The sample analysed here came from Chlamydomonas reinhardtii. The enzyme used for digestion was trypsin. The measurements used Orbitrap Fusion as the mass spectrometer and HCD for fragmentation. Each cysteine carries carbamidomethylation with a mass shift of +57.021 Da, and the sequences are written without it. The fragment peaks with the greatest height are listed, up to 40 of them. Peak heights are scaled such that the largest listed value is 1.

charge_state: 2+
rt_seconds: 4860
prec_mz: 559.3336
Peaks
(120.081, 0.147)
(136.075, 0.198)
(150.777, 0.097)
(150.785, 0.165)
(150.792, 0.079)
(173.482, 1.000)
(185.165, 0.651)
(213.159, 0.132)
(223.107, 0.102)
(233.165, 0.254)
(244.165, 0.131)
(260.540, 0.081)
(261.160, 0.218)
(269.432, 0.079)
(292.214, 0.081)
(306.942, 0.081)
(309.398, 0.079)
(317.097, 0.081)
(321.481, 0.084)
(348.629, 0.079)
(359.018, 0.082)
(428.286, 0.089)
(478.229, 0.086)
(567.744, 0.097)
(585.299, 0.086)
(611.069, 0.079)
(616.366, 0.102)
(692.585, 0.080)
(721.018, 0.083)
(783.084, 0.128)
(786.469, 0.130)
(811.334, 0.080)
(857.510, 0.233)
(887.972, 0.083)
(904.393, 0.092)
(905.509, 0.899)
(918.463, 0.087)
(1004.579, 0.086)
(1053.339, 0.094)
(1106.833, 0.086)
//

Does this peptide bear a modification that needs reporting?
None to report.

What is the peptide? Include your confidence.
* IFAAVSIATPK | 99%

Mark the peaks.
y2 244.165, y6 616.366, y8 786.469, y9 857.510, y10 1004.579, b2 261.160, a2 233.165, imm(F) 120.081

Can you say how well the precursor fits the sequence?
Expected m/z 559.3344; deviation -1.5 ppm.

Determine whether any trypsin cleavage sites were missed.
It has none.

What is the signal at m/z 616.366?
The identity of the m/z 616.366 peak is y6: the last 6 residues (SIATPK), charge 1+.

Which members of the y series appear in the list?
y2, y6, y8, y9 and y10.